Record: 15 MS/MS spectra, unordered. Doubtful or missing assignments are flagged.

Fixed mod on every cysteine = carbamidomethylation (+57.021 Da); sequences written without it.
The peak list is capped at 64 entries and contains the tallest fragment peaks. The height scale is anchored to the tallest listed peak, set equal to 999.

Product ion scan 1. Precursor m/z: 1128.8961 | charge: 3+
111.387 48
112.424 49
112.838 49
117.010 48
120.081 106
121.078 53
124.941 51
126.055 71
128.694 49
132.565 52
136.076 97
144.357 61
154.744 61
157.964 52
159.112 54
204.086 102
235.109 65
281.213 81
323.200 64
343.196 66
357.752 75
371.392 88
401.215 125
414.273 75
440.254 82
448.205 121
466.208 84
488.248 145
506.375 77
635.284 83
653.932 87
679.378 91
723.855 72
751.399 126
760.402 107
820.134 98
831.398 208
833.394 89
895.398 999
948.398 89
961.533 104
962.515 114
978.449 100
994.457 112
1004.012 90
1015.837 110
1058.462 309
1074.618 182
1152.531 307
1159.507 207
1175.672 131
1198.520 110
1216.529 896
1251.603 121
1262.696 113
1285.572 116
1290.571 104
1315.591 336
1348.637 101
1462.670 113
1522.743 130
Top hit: not identified

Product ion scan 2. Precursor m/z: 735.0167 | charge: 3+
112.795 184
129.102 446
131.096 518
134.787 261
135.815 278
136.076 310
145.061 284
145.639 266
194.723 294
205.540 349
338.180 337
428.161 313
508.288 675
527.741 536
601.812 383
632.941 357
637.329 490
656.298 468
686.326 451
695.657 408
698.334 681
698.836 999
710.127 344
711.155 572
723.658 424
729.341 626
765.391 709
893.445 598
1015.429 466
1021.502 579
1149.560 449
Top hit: unidentified

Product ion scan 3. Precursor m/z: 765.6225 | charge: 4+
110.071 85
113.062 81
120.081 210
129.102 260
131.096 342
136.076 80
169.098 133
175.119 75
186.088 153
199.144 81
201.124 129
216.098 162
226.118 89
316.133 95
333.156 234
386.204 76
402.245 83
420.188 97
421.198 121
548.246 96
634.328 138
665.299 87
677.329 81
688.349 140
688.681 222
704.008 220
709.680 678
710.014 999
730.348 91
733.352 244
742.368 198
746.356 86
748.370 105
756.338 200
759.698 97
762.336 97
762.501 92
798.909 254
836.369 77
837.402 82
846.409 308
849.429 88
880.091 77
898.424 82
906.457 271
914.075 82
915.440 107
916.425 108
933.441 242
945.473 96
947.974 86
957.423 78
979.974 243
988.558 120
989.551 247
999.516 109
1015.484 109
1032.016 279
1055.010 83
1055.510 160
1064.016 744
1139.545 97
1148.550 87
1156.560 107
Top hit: FGQSQSLGQPAM[+15.9949]NTLTDKGHVSQNDLNR
Estimated probability: 99%
Competing matches: n/a
Assignments: 110.071 -> imm(H), 120.081 -> imm(F), 169.098 -> PA internal, 175.119 -> y1, 186.088 -> GQ internal, 201.124 -> SL internal, 216.098 -> QS internal, 226.118 -> QP internal, 316.133 -> b3-NH3, 333.156 -> b3, 386.204 -> QSLG internal, 402.245 -> y3, 420.188 -> b4, 548.246 -> b5, 634.328 -> y11++, 677.329 -> y18+++, 709.680 -> y19+++, 710.014 -> y19+++ M+1, 730.348 -> b7-H2O, 733.352 -> y13-H2O++, 742.368 -> y13++, 748.370 -> b7, 798.909 -> y14++, 846.409 -> y7, 849.429 -> y15++, 906.457 -> y16++, 915.440 -> b9-H2O, 916.425 -> b9-NH3, 933.441 -> b9, 945.473 -> y8, 947.974 -> y17-CH4SO++, 979.974 -> y17++, 1015.484 -> y18++, 1032.016 -> y19-CH4SO++, 1055.010 -> y19-H2O++, 1055.510 -> y19-NH3++, 1064.016 -> y19++, 1139.545 -> y10, 1156.560 -> y21++

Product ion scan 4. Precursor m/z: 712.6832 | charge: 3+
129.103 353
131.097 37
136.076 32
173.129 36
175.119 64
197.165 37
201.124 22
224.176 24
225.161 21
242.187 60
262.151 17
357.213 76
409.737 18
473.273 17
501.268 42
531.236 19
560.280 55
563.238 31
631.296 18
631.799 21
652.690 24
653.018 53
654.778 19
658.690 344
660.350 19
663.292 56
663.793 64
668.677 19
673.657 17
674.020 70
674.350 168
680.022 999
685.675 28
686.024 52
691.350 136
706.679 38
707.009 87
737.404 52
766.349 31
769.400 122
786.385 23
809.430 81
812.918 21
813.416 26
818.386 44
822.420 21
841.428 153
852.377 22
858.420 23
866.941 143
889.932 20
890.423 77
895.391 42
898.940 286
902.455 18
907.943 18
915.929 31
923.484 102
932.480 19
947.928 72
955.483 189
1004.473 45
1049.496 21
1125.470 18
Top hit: not identified

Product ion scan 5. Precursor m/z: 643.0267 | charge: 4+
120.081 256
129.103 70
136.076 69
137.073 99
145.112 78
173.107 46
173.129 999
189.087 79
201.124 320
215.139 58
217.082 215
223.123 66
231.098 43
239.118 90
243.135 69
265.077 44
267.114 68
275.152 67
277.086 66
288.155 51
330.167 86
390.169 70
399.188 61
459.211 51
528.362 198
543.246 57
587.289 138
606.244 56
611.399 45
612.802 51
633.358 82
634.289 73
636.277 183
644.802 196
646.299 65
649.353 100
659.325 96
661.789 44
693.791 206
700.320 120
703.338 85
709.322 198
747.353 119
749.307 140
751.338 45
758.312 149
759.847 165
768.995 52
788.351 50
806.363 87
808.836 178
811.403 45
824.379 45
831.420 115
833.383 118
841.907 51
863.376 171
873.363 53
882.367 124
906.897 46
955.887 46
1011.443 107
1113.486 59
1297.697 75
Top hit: SLSELEM[+15.9949]FTEDGENM[+15.9949]DT[+79.9663]PKRK
Estimated probability: 99%
Competing matches: n/a
Assignments: 120.081 -> imm(F), 129.103 -> y1-H2O, 173.129 -> a2, 189.087 -> SE-CO internal, 201.124 -> b2, 215.139 -> EL-CO internal, 217.082 -> SE internal, 231.098 -> TE internal, 243.135 -> EL internal, 277.086 -> EM[+15.9949] internal, 288.155 -> b3, 330.167 -> LSE internal, 390.169 -> LEM[+15.9949] internal, 399.188 -> b4-H2O, 459.211 -> SELE internal, 528.362 -> y4, 543.246 -> y8++, 587.289 -> y10-H3PO4++, 611.399 -> y5-H3PO4, 636.277 -> y10++, 644.802 -> y11-H3PO4++, 659.325 -> b6, 661.789 -> y11-CH4SO++, 693.791 -> y11++, 709.322 -> y12-H3PO4++, 749.307 -> y12-H2O++, 758.312 -> y12++, 759.847 -> y13-H3PO4++, 788.351 -> b7-H2O, 806.363 -> b7, 808.836 -> y13++, 833.383 -> y14-H3PO4++, 873.363 -> y14-H2O++, 882.367 -> y14++, 906.897 -> y15-H3PO4++, 955.887 -> y15++

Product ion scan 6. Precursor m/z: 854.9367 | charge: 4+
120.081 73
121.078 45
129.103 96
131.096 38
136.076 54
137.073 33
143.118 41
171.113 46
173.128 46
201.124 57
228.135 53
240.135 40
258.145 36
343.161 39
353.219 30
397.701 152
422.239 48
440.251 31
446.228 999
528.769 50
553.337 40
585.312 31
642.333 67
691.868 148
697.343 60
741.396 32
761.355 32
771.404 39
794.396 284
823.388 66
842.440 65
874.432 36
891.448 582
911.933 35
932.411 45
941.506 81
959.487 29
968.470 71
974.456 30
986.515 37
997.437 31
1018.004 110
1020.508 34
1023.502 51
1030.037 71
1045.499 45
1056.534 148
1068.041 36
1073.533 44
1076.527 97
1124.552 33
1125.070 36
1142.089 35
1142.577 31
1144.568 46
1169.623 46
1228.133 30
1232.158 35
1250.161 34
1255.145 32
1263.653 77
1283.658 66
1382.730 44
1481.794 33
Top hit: no confident match

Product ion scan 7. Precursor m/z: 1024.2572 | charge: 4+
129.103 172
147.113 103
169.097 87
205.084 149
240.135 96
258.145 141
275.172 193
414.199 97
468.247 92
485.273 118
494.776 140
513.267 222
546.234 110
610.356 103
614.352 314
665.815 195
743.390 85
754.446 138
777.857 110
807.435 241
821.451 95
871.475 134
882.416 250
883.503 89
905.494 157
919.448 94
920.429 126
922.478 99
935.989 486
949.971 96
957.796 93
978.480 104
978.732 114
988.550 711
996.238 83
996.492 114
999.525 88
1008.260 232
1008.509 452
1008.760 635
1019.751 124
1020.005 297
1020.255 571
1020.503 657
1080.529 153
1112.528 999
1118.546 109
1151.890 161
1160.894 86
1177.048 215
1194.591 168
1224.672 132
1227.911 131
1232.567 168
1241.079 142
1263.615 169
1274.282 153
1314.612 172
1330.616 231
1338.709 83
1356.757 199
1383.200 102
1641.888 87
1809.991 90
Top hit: IADNVKLEQNVNKFQEPSTVVGESHPM[+15.9949]DVEEPLEQK
Estimated probability: 99%
Competing matches: n/a
Assignments: 129.103 -> y1-H2O, 147.113 -> y1, 258.145 -> y2-NH3, 275.172 -> y2, 414.199 -> b4, 468.247 -> PLEQ internal, 485.273 -> a5, 513.267 -> b5, 614.352 -> y5, 665.815 -> y11++, 743.390 -> y6, 754.446 -> b7, 777.857 -> y13++, 807.435 -> b14++, 871.475 -> b15++, 919.448 -> y24+++, 920.429 -> y16++, 935.989 -> b16++, 1008.260 -> p-CH4SO++++, 1008.509 -> p-CH4SO++++ M+1, 1008.760 -> p-CH4SO++++ M+2, 1019.751 -> p-H2O++++, 1020.005 -> p-NH3++++, 1020.255 -> p-NH3++++ M+1, 1020.503 -> p-NH3++++ M+2, 1080.529 -> y20-CH4SO++, 1112.528 -> y20++, 1151.890 -> y30+++, 1160.894 -> b31+++, 1177.048 -> y21++, 1194.591 -> y31+++, 1224.672 -> b11, 1232.567 -> y22-NH3++, 1241.079 -> y22++, 1314.612 -> y23++, 1330.616 -> y11, 1338.709 -> b12

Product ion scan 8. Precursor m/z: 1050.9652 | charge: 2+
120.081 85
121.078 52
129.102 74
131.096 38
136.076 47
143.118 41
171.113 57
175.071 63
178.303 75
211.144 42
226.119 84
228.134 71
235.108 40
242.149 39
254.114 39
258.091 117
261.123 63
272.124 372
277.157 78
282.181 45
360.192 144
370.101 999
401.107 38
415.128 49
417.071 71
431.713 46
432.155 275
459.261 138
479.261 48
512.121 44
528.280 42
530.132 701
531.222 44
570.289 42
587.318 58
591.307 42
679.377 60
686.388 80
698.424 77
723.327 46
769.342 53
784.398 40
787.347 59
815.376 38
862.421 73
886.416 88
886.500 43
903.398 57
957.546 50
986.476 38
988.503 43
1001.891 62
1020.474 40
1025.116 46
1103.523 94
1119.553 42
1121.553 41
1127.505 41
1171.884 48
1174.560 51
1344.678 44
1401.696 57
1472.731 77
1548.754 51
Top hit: VQPYVVSLAEEDAAVCPS[+79.9663]S
Estimated probability: 95%
Competing matches: VQPYVVSLAEEDAAVCPSS[+79.9663] (5%)
The peaks do not settle the modification site.
Assignments under the best match: 136.076 -> imm(Y), 143.118 -> AV-CO internal, 171.113 -> AV internal, 175.071 -> y2-H3PO4, 226.119 -> QP internal, 228.134 -> b2, 242.149 -> AAV internal, 258.091 -> CP internal, 261.123 -> PY internal, 272.124 -> y3-H3PO4, 360.192 -> PYV internal, 370.101 -> y3, 432.155 -> y4-H3PO4, 459.261 -> PYVV internal, 512.121 -> y4-H2O, 530.132 -> y4, 531.222 -> y5-H3PO4, 570.289 -> b5-NH3, 587.318 -> b5, 686.388 -> b6, 886.500 -> b8, 957.546 -> b9, 1401.696 -> b13, 1472.731 -> b14

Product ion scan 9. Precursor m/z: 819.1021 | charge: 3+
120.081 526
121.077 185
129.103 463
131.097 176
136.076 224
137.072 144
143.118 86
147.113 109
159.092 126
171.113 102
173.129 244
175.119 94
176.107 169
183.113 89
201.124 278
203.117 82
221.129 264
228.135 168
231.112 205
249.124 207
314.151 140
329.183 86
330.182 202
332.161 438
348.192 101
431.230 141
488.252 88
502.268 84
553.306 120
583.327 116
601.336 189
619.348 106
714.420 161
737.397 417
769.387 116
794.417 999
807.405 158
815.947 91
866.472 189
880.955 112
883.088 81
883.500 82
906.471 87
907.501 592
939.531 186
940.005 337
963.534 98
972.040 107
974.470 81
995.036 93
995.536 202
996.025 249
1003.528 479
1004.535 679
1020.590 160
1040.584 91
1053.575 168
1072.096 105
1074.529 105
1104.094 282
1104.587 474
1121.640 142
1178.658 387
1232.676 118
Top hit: FTTVQFTGEVLKTPVSLDM[+15.9949]LGR
Estimated probability: 99%
Competing matches: n/a
Assignments: 120.081 -> imm(F), 175.119 -> y1, 221.129 -> a2, 231.112 -> b2-H2O, 249.124 -> b2, 329.183 -> TVQ internal, 332.161 -> b3-H2O, 431.230 -> b4-H2O, 502.268 -> y9++, 807.405 -> y7, 815.947 -> y15++, 866.472 -> y16++, 906.471 -> y8, 939.531 -> y9-CH4SO, 940.005 -> y17++, 995.036 -> y18-H2O++, 995.536 -> y18-H2O++ M+1, 996.025 -> y18-H2O++ M+2, 1003.528 -> y9, 1040.584 -> y10-CH4SO, 1053.575 -> y19++, 1072.096 -> y20-CH4SO++, 1104.094 -> y20++, 1104.587 -> y10, 1232.676 -> y11

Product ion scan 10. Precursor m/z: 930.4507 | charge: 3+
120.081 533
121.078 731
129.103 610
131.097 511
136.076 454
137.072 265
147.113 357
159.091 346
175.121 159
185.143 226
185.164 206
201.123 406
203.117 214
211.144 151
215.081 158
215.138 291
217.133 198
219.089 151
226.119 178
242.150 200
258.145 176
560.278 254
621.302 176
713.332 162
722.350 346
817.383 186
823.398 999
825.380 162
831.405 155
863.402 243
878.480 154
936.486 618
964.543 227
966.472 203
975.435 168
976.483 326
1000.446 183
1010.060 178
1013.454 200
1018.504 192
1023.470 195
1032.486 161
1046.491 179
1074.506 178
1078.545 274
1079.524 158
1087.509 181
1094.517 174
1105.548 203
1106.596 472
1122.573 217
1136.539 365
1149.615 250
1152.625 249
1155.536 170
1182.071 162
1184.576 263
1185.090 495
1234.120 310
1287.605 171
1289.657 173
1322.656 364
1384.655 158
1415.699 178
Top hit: not identified

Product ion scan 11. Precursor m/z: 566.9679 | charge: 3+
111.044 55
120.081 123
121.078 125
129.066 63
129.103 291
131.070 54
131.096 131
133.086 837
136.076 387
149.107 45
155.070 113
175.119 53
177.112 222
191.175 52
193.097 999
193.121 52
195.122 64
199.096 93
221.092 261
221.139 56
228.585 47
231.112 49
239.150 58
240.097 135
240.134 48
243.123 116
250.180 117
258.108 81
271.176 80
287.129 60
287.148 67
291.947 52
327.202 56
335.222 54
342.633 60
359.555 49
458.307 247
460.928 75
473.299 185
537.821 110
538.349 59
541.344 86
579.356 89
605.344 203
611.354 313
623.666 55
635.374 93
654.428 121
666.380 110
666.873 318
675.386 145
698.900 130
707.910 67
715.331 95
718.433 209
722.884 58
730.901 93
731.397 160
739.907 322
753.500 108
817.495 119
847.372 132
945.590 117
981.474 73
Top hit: GYEQFEKVLM[+15.9949]GLLR
Estimated probability: 99%
Competing matches: n/a
Assignments: 120.081 -> imm(F), 136.076 -> imm(Y), 175.119 -> y1, 193.097 -> a2, 221.092 -> b2, 240.097 -> EQ-H2O internal, 258.108 -> EQ internal, 271.176 -> y2-NH3, 458.307 -> y4, 473.299 -> y8++, 537.821 -> y9++, 541.344 -> y5-CH4SO, 579.356 -> y10-CH4SO++, 605.344 -> y5, 611.354 -> y10++, 654.428 -> y6-CH4SO, 666.380 -> y11-H2O++, 666.873 -> y11-NH3++, 675.386 -> y11++, 707.910 -> y12-CH4SO++, 718.433 -> y6, 730.901 -> y12-H2O++, 731.397 -> y12-NH3++, 739.907 -> y12++, 753.500 -> y7-CH4SO, 817.495 -> y7, 945.590 -> y8, 981.474 -> b8

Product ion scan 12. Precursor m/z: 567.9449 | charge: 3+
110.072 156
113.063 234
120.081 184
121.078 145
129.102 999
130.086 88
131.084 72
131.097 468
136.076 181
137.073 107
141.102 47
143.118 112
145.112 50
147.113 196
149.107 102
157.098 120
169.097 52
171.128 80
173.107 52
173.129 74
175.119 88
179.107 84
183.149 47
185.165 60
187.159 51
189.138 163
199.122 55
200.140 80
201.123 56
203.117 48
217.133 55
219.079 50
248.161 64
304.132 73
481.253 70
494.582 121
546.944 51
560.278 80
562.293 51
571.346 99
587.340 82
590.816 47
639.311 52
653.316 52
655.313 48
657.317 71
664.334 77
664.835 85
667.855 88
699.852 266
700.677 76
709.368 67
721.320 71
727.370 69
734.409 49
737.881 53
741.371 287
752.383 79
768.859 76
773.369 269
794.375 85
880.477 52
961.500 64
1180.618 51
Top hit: GVM[+15.9949]AM[+15.9949]ATQKVEEFTK
Estimated probability: 99%
Competing matches: n/a
Assignments: 120.081 -> imm(F), 129.102 -> a2, 130.086 -> y1-NH3, 147.113 -> y1, 157.098 -> b2, 248.161 -> y2, 304.132 -> b3, 590.816 -> y10++, 653.316 -> y5, 664.334 -> y11++, 664.835 -> y11++ M+1, 667.855 -> y12-CH4SO++, 699.852 -> y12++, 741.371 -> y13-CH4SO++, 752.383 -> y6, 773.369 -> y13++, 880.477 -> y7, 1180.618 -> y10

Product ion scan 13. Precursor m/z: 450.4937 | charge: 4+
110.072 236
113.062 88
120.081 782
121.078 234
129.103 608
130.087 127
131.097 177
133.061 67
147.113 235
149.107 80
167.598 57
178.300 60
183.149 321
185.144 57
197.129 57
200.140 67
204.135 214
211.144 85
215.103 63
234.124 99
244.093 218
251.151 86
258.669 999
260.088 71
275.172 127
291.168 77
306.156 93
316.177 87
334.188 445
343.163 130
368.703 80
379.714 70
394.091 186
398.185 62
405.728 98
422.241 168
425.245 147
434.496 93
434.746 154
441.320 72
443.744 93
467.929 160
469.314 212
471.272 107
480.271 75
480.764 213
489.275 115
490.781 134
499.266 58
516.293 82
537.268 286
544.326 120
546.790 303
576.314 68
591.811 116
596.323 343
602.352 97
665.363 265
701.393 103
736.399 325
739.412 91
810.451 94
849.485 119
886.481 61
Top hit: M[+15.9949]IHPIVDQLAKDFAGK
Estimated probability: 99%
Competing matches: n/a
Assignments: 110.072 -> imm(H), 120.081 -> imm(F), 129.103 -> y1-H2O, 130.087 -> y1-NH3, 147.113 -> y1, 183.149 -> PI-CO internal, 197.129 -> b2-CH4SO, 200.140 -> AK internal, 204.135 -> y2, 211.144 -> PI internal, 215.103 -> VD internal, 244.093 -> DQ internal, 251.151 -> IH internal, 275.172 -> y3, 334.188 -> b3-CH4SO, 343.163 -> VDQ internal, 368.703 -> y7++, 398.185 -> b3, 422.241 -> y4, 425.245 -> y8++, 434.496 -> p-CH4SO++++, 434.746 -> p-CH4SO++++ M+1, 467.929 -> y13+++, 480.271 -> y9-H2O++, 480.764 -> y9-NH3++, 489.275 -> y9++, 537.268 -> y5, 544.326 -> b5-CH4SO, 546.790 -> y10++, 596.323 -> y11++, 665.363 -> y6, 701.393 -> y13++, 736.399 -> y7, 849.485 -> y8, 886.481 -> b8-CH4SO

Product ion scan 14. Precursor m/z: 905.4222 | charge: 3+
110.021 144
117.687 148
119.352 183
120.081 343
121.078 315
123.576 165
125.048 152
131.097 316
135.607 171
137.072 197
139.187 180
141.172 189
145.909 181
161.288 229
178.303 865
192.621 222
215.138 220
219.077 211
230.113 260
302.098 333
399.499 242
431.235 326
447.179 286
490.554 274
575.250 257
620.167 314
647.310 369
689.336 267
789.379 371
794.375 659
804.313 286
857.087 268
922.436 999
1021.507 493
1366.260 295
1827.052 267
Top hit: no reliable match

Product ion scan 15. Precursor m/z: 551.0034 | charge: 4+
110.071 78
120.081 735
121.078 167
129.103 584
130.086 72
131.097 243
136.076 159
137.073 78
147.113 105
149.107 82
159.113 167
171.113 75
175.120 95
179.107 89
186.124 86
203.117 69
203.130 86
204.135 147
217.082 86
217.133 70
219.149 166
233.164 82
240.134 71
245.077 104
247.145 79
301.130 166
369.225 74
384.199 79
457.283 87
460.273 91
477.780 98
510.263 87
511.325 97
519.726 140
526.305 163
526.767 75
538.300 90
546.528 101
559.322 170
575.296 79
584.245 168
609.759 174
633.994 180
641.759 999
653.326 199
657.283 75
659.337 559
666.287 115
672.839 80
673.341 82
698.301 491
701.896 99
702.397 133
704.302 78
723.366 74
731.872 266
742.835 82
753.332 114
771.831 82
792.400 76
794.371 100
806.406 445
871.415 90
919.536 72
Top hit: KQSISDFLDEDEKADM[+15.9949]EGK
Estimated probability: 99%
Competing matches: n/a
Assignments: 120.081 -> b2-H2O++, 129.103 -> y1-H2O, 130.086 -> y1-NH3, 147.113 -> y1, 186.124 -> y2-H2O, 204.135 -> y2, 217.082 -> DE-CO internal, 240.134 -> b2-NH3, 245.077 -> DE internal, 457.283 -> b4, 519.726 -> y9++, 526.305 -> b5-H2O, 584.245 -> y10++, 609.759 -> y11-CH4SO++, 641.759 -> y11++, 659.337 -> b6, 698.301 -> y12++, 771.831 -> y13++, 794.371 -> y7, 806.406 -> b7

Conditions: The sample under study is from Arabidopsis thaliana. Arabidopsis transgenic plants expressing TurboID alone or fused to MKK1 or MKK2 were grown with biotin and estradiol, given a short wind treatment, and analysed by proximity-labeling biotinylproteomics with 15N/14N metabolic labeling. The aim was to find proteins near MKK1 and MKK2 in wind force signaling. MS/MS acquired on Orbitrap Fusion Lumos.